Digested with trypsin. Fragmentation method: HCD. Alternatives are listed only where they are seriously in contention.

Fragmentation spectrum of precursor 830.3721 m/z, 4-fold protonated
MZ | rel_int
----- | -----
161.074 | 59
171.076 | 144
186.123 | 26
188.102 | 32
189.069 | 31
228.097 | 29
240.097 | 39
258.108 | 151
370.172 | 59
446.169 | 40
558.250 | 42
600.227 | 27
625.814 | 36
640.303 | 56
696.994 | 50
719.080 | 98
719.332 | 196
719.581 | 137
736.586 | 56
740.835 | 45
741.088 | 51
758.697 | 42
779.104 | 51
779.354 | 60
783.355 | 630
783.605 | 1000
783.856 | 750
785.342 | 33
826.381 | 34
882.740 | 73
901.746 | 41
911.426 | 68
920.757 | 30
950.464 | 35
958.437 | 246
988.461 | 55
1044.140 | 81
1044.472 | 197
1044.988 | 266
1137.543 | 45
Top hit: GMP(+15.99)GSP(+15.99)GGP(+15.99)GSDGKP(+15.99)GPP(+15.99)GSQGESGRP(+15.99)GPP(+15.99)GPSGPR - toss-up
Precursor neutral mass: 3317.459 Da
What each peak is:
* 161.074 = a2
* 189.069 = b2
* 228.097 = internal P(+15.99)GG
* 240.097 = internal P(+15.99)GS-H2O
* 258.108 = internal P(+15.99)GS
* 446.169 = b5
* 558.250 = internal P(+15.99)GSDGK
* 625.814 = y13++
* 640.303 = y20+++
* 696.994 = y22+++
* 758.697 = y24+++
* 783.355 = y34++++
* 783.605 = y34++++ M+1
* 783.856 = y34++++ M+2
* 882.740 = y28+++
* 901.746 = y29+++
* 911.426 = y19++
* 920.757 = y30+++
* 950.464 = y10
* 958.437 = y31+++
* 988.461 = y21++
* 1044.140 = y34+++
* 1044.472 = y34+++ M+1
* 1044.988 = y22++
* 1137.543 = y24++